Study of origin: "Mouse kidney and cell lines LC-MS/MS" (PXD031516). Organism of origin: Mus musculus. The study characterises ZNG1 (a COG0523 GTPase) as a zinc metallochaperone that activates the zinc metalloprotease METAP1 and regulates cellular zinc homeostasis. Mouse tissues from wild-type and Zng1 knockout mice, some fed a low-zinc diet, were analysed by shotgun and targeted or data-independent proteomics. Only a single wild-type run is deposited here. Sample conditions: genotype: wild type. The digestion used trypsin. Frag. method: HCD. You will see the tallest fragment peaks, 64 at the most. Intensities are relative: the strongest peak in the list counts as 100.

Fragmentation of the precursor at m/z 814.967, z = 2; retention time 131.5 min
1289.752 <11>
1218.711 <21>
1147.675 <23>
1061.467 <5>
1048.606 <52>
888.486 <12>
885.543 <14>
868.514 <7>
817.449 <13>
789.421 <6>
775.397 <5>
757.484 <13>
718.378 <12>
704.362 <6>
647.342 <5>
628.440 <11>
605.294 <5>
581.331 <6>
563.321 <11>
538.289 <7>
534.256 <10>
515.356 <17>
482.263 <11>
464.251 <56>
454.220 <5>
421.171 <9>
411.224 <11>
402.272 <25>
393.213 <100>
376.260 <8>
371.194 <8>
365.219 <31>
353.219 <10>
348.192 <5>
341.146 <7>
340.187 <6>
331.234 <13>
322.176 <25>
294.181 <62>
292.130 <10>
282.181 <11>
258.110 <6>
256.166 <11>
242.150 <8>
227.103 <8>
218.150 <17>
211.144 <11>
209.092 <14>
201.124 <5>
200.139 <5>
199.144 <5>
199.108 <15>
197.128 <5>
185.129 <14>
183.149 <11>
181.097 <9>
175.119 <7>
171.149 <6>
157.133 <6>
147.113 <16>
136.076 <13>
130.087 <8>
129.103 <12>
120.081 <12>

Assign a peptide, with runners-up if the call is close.
EPLAAVYQELLALAK
Confidence in the match: 99%

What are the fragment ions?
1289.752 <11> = y12
1218.711 <21> = y11
1147.675 <23> = y10
1061.467 <5> = n/a
1048.606 <52> = y9
888.486 <12> = n/a
885.543 <14> = y8
868.514 <7> = y8-NH3
817.449 <13> = n/a
789.421 <6> = n/a
775.397 <5> = n/a
757.484 <13> = y7
718.378 <12> = n/a
704.362 <6> = n/a
647.342 <5> = n/a
628.440 <11> = y6
605.294 <5> = n/a
581.331 <6> = b6
563.321 <11> = b6-H2O
538.289 <7> = n/a
534.256 <10> = int(YQEL)
515.356 <17> = y5
482.263 <11> = b5
464.251 <56> = b5-H2O
454.220 <5> = n/a
421.171 <9> = int(YQE)
411.224 <11> = b4
402.272 <25> = y4
393.213 <100> = b4-H2O
376.260 <8> = n/a
371.194 <8> = int(QEL)
365.219 <31> = n/a
353.219 <10> = int(PLAA)
348.192 <5> = n/a
341.146 <7> = n/a
340.187 <6> = b3
331.234 <13> = y3
322.176 <25> = b3-H2O
294.181 <62> = n/a
292.130 <10> = int(YQ)
282.181 <11> = int(PLA)
258.110 <6> = int(QE)
256.166 <11> = int(LAA)
242.150 <8> = int(AAV)
227.103 <8> = b2
218.150 <17> = y2
211.144 <11> = int(PL)
209.092 <14> = b2-H2O
201.124 <5> = y2-NH3
200.139 <5> = y2-H2O
199.144 <5> = n/a
199.108 <15> = a2
197.128 <5> = n/a
185.129 <14> = int(LA)
183.149 <11> = int(PL-CO)
181.097 <9> = n/a
175.119 <7> = n/a
171.149 <6> = n/a
157.133 <6> = int(LA-CO)
147.113 <16> = y1
136.076 <13> = Imm-Y
130.087 <8> = y1-NH3
129.103 <12> = y1-H2O
120.081 <12> = n/a

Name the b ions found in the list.
b2, b3, b4, b5 and b6.

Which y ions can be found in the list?
y1, y2, y3, y4, y5, y6, y7, y8, y9, y10, y11 and y12.

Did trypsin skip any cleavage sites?
The peptide contains none.